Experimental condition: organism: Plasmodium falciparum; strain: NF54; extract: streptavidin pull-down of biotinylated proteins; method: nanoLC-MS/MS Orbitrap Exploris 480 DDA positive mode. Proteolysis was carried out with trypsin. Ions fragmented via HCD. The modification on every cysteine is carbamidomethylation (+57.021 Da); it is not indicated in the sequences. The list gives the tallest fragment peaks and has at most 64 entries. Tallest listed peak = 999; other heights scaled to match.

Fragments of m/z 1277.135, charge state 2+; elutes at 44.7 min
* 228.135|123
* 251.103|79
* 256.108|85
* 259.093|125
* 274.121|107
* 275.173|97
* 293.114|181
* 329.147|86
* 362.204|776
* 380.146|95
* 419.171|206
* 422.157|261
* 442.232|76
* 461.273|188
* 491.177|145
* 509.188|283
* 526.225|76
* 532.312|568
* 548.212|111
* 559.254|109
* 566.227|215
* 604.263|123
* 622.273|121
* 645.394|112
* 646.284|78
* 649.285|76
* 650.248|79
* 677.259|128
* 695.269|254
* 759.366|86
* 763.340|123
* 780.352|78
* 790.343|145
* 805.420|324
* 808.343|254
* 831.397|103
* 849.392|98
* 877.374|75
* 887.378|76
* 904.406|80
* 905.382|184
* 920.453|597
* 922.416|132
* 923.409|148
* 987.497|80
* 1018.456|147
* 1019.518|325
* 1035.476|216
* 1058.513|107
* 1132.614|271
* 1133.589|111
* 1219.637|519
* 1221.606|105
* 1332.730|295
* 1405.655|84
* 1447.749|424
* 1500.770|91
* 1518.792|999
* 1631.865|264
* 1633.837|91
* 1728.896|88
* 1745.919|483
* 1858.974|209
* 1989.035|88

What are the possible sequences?
WSYEEINIADLSLVDCIAVSQK
Est. probability: 0.99
Runners-up: -

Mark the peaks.
275.173 = y2 | 362.204 = y3 | 461.273 = y4 | 532.312 = y5 | 645.394 = y6 | 805.420 = y7 | 920.453 = y8 | 1019.518 = y9 | 1132.614 = y10 | 1219.637 = y11 | 1332.730 = y12 | 1447.749 = y13 | 1518.792 = y14 | 1631.865 = y15 | 1745.919 = y16 | 1858.974 = y17 | 274.121 = b2 | 566.227 = b4 | 695.269 = b5 | 808.343 = b6 | 1035.476 = b8 | 1633.837 = b14 | 1500.770 = y14-H2O | 1728.896 = y16-NH3 | 256.108 = b2-H2O | 419.171 = b3-H2O | 548.212 = b4-H2O | 677.259 = b5-H2O | 790.343 = b6-H2O | 905.382 = b7-NH3 | 1018.456 = b8-NH3 | 228.135 = int IN | 251.103 = int SY | 259.093 = int EE | 293.114 = int YE | 380.146 = int SYE | 422.157 = int YEE | 509.188 = int SYEE

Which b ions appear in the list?
b2, b4, b5, b6, b8 and b14.

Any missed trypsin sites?
No site was missed.

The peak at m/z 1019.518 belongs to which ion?
That peak, m/z 1019.518, is y9: the last 9 residues (VDCIAVSQK), charge 1+.